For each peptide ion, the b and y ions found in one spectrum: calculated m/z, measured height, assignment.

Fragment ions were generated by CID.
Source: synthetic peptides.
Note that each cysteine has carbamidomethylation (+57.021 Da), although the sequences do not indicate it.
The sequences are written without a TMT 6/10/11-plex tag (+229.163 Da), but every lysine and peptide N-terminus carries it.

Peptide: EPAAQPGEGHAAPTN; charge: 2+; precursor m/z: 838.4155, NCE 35
331.161 6 <y3>
359.213 5 <b1>
402.198 3 <y4>
527.303 2 <b3>
598.340 6 <b4>
602.301 18 <b10++>
610.294 2 <y6>
637.820 51 <b11++>
659.313 8 <y14++>
667.316 5 <y7>
673.339 100 <b12++>
726.398 49 <b5>
772.389 29 <b14++>
796.358 4 <y8>
880.473 1 <b7>
950.433 15 <y10>
1009.515 8 <b8>
1066.537 5 <b9>
1203.596 4 <b10>
1274.633 9 <b11>
1317.618 4 <y14>
1345.670 18 <b12>

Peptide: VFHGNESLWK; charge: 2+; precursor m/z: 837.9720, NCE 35
329.239 46 <b1>
376.276 48 <y1>
392.719 2 <b5++>
457.240 3 <b6++>
476.307 47 <b2>
557.298 2 <b8++>
562.355 54 <y2>
600.322 18 <y8++>
613.366 50 <b3>
650.338 4 <b9++>
670.387 18 <b4>
673.856 35 <y9++>
675.439 17 <y3>
762.471 55 <y4>
784.430 24 <b5>
891.514 21 <y5>
913.473 34 <b6>
1000.505 5 <b7>
1005.557 22 <y6>
1062.578 100 <y7>
1113.589 26 <b8>
1199.637 65 <y8>
1299.668 34 <b9>
1346.705 74 <y9>

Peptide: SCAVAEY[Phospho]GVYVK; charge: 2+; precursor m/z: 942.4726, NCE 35
317.202 5 <b1>
376.276 66 <y1>
475.344 27 <y2>
477.233 24 <b2>
519.267 2 <y6++>
548.270 55 <b3>
583.788 2 <y7++>
619.307 22 <y8++>
638.407 46 <y3>
647.338 88 <b4>
668.841 1 <y9++>
704.360 3 <y10++>
718.376 39 <b5>
737.476 11 <y4>
784.375 8 <y11++>
794.497 27 <y5>
847.418 35 <b6>
1037.527 25 <y6>
1090.448 16 <b7>
1147.469 13 <b8>
1166.570 10 <y7>
1237.607 100 <y8>
1246.538 33 <b9>
1336.675 20 <y9>
1407.712 14 <y10>
1409.601 28 <b10>
1508.669 45 <b11>
1567.743 2 <y11>

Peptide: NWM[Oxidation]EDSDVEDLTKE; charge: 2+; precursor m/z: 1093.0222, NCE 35
505.318 2 <y2>
530.292 2 <b2>
606.366 5 <y3>
719.450 24 <y4>
806.370 2 <b4>
834.477 7 <y5>
921.397 12 <b5>
963.520 5 <y6>
1019.496 17 <b13++>
1062.588 100 <y7>
1123.456 7 <b7>
1222.525 2 <b8>
1264.647 17 <y9>
1351.567 2 <b9>
1379.674 2 <y10>
1466.594 7 <b10>

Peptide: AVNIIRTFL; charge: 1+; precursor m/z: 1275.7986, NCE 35
400.276 18 <b2>
514.319 78 <b3>
536.319 6 <y4>
627.403 100 <b4>
649.403 10 <y5>
740.487 91 <b5>
762.487 15 <y6>
876.530 13 <y7>
896.588 80 <b6>
975.599 10 <y8>
997.636 23 <b7>
1144.704 68 <b8>

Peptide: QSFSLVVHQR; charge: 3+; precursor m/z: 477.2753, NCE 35
175.119 9 <y1>
220.622 20 <y3++>
270.156 17 <y4++>
303.178 21 <y2>
319.690 13 <y5++>
358.229 3 <b1>
376.232 23 <y6++>
419.748 9 <y7++>
440.236 74 <y3>
445.261 16 <b2>
493.283 2 <y8++>
536.799 2 <y9++>
539.305 100 <y4>
564.324 23 <b8++>
592.329 22 <b3>
628.353 16 <b9++>
638.373 51 <y5>
679.361 34 <b4>
751.457 7 <y6>
792.445 61 <b5>
838.489 4 <y7>
891.514 25 <b6>
990.582 7 <b7>

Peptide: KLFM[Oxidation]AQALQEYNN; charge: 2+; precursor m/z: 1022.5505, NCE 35
410.167 4 <y3>
587.428 13 <b1>
597.359 9 <b6++>
632.878 26 <b7++>
667.268 6 <y5>
689.420 19 <b8++>
700.512 9 <b2>
753.449 53 <b9++>
780.352 2 <y6>
817.971 100 <b10++>
847.581 13 <b3>
851.389 4 <y7>
899.502 55 <b11++>
956.524 47 <b12++>
979.448 2 <y8>
994.616 9 <b4>
1065.653 9 <b5>
1193.712 21 <b6>
1264.749 21 <b7>
1377.833 32 <b8>
1505.891 9 <b9>
1634.934 4 <b10>
1797.997 2 <b11>

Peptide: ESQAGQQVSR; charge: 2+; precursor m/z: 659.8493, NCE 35
262.151 7 <y2>
359.213 44 <b1>
361.219 7 <y3>
446.245 19 <b2>
480.746 2 <y9++>
489.278 19 <y4>
574.303 52 <b3>
617.337 15 <y5>
645.341 68 <b4>
674.358 28 <y6>
702.362 21 <b5>
745.395 42 <y7>
830.421 37 <b6>
873.454 23 <y8>
958.479 40 <b7>
960.486 100 <y9>
1057.548 32 <b8>
1144.580 42 <b9>

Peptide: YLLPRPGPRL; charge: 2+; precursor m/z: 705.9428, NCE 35
393.234 6 <b1>
506.318 9 <b2>
539.330 8 <y5>
562.345 3 <b8++>
619.402 100 <b3>
640.395 56 <b9++>
792.484 5 <y7>
872.556 6 <b5>
905.568 3 <y8>
1018.652 1 <y9>
1123.682 1 <b8>

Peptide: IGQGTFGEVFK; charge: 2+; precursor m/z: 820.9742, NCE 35
343.254 43 <b1>
376.276 57 <y1>
400.276 19 <b2>
523.344 62 <y2>
528.334 29 <b3>
585.356 19 <b4>
622.413 71 <y3>
686.403 38 <b5>
751.455 5 <y4>
808.477 43 <y5>
833.472 24 <b6>
890.493 14 <b7>
955.545 43 <y6>
1019.536 67 <b8>
1056.593 19 <y7>
1113.614 67 <y8>
1118.604 38 <b9>
1241.673 14 <y9>
1265.673 52 <b10>
1298.694 100 <y10>

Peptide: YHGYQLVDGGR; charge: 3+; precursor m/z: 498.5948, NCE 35
175.119 2 <y1>
252.132 3 <y5++>
265.650 4 <b2++>
289.162 22 <y3>
294.161 7 <b3++>
372.704 2 <y7++>
375.692 10 <b4++>
393.234 2 <b1>
404.189 20 <y4>
439.722 100 <b5++>
454.235 3 <y8++>
482.746 16 <y9++>
503.257 5 <y5>
530.292 11 <b2>
545.798 6 <b7++>
587.314 7 <b3>
603.311 16 <b8++>
616.341 28 <y6>
660.333 2 <b10++>
744.400 9 <y7>
750.377 9 <b4>
878.436 1 <b5>

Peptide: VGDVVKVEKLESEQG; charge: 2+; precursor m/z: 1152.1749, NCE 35
329.239 2 <b1>
386.260 2 <b2>
501.287 39 <b3>
600.355 13 <b4>
642.900 3 <b8++>
662.299 1 <y6>
699.424 9 <b5>
802.967 6 <y10++>
821.529 43 <b9++>
852.501 6 <y11++>
878.071 28 <b10++>
902.035 29 <y12++>
942.592 100 <b11++>
959.549 4 <y13++>
986.108 13 <b12++>
988.059 15 <y14++>
1019.557 34 <y7>
1050.630 72 <b13++>
1056.682 39 <b6>
1114.659 57 <b14++>
1155.750 6 <b7>
1247.668 19 <y9>
1284.793 26 <b8>
1604.926 12 <y10>
1642.051 3 <b9>
1703.994 6 <y11>
1803.063 17 <y12>
1975.111 7 <y14>

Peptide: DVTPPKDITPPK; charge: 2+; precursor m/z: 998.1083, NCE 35
345.197 11 <b1>
376.276 31 <y1>
444.266 9 <b2>
473.328 12 <y2>
545.313 26 <b3>
570.381 77 <y3>
606.355 8 <b7++>
628.903 2 <y7++>
642.366 1 <b4>
662.897 2 <b8++>
671.429 14 <y4>
677.429 3 <y8++>
713.421 7 <b9++>
725.955 100 <y9++>
761.948 2 <b10++>
776.479 12 <y10++>
784.513 29 <y5>
826.013 47 <y11++>
899.540 6 <y6>
1096.677 5 <b6>
1211.704 48 <b7>
1256.798 2 <y7>
1324.788 17 <b8>
1353.851 5 <y8>
1425.835 59 <b9>
1450.903 45 <y9>
1551.951 8 <y10>
1651.019 4 <y11>

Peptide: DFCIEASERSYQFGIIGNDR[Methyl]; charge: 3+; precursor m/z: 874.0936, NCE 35
304.162 2 <y2>
345.197 11 <b1>
418.204 3 <y3>
453.246 4 <y8++>
475.226 12 <y4>
492.266 7 <b2>
517.275 1 <y9++>
588.310 12 <y5>
642.323 6 <y11++>
652.296 18 <b3>
669.321 16 <b9++>
701.394 22 <y6>
712.838 15 <b10++>
720.373 44 <y12++>
758.416 20 <y7>
765.380 19 <b4>
784.894 9 <y13++>
794.369 17 <b11++>
828.410 25 <y14++>
858.398 28 <b12++>
863.929 26 <y15++>
894.423 37 <b5>
905.484 18 <y8>
928.450 10 <y16++>
931.933 9 <b13++>
960.443 50 <b14++>
965.460 18 <b6>
984.992 10 <y17++>
1016.985 30 <b15++>
1033.542 9 <y9>
1052.492 10 <b7>
1065.008 16 <y18++>
1073.527 33 <b16++>
1138.542 52 <y19++>
1159.060 11 <b18++>
1181.535 16 <b8>
1196.606 22 <y10>
1216.573 100 <b19++>
1283.638 11 <y11>
1587.731 2 <b11>